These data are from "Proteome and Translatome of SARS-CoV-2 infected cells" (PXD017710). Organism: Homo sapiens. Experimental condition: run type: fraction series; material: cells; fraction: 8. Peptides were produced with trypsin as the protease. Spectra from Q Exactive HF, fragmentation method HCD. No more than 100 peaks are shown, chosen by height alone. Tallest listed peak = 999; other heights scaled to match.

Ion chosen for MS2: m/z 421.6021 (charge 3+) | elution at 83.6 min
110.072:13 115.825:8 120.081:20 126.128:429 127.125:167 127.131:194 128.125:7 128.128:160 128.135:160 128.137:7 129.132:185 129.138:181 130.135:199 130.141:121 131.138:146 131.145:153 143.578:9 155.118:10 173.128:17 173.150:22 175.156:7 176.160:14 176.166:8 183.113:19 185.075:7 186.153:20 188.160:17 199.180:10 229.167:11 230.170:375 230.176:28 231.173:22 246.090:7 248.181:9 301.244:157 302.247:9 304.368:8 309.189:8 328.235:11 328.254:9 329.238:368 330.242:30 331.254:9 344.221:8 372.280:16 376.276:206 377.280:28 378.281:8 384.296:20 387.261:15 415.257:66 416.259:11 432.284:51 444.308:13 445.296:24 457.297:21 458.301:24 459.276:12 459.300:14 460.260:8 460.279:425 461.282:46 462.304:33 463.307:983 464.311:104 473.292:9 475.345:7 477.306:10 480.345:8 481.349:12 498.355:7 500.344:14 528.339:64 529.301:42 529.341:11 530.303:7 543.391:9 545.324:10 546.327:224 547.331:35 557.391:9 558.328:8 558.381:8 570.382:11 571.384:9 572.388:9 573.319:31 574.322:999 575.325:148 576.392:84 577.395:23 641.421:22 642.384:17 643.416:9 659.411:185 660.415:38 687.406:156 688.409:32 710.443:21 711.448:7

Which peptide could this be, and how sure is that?
1. [+229.1629]-VMNLISK[+229.1629] - 99%

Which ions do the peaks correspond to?
574.322 is b3, 463.307 is y2, 126.128 is reporter, 460.279 is b2, 230.170 is cleaved tag, 329.238 is b1, 546.327 is a3, 376.276 is y1, 130.135 is reporter, 127.131 is reporter, 129.132 is reporter, 659.411 is a4, 129.138 is reporter, 127.125 is reporter, 128.128 is reporter, 128.135 is reporter, 301.244 is a1, 687.406 is b4, 131.145 is reporter, 575.325 is b3 13C, 131.138 is reporter, 130.141 is reporter, 464.311 is y2 13C, 576.392 is y3, 432.284 is a2, 461.282 is b2 13C, 660.415 is a4 13C, 547.331 is a3 13C, 688.409 is b4 13C, 330.242 is b1 13C, 377.280 is y1 13C, 445.296 is y2-H2O, 577.395 is y3 13C, 231.173 is cleaved tag 13C, 302.247 is a1 13C, 558.381 is y3-H2O, 378.281 is y1 13C2, 128.137 is reporter, 246.090 is int(MN), 128.125 is reporter